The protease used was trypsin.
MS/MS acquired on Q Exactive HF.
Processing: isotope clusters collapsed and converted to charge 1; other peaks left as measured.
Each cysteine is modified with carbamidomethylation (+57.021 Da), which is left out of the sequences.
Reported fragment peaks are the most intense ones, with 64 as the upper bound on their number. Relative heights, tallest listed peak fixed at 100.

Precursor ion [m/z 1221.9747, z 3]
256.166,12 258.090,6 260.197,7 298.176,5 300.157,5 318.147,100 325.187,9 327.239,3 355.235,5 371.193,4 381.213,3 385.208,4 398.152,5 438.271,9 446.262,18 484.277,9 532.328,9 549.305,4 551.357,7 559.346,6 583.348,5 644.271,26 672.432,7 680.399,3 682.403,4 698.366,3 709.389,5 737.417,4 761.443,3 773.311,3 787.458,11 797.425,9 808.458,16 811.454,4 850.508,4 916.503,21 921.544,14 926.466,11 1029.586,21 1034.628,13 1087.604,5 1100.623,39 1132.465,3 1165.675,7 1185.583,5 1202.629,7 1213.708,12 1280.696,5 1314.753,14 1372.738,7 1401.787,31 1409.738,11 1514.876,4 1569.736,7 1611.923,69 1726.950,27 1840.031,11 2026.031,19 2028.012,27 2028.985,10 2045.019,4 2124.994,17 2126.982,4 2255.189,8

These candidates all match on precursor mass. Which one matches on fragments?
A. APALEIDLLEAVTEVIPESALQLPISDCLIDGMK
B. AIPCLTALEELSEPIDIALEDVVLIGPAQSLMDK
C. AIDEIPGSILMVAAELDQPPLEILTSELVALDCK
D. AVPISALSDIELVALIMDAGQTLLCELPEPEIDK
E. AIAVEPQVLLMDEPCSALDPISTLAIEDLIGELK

Choice E, AIAVEPQVLLMDEPCSALDPISTLAIEDLIGELK.

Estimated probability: 99%
Labelled peaks:
b3: 256.166
internal PC: 258.090
y2: 260.197
internal PIS: 298.176
internal AVE: 300.157
internal PQV: 325.187
a4: 327.239
b4: 355.235
internal PQVL: 438.271
y4: 446.262
b5: 484.277
internal PQVLL: 551.357
y5: 559.346
internal PISTLA: 583.348
internal PCSALD: 644.271
y6: 672.432
b7: 709.389
y7: 787.458
b8: 808.458
y8: 916.503
b9: 921.544
y9: 1029.586
b10: 1034.628
y10: 1100.623
b11: 1165.675
y11: 1213.708
b12: 1280.696
y12: 1314.753
y13: 1401.787
b13: 1409.738
y14: 1514.876
y15: 1611.923
y16: 1726.950
y17: 1840.031
y21: 2255.189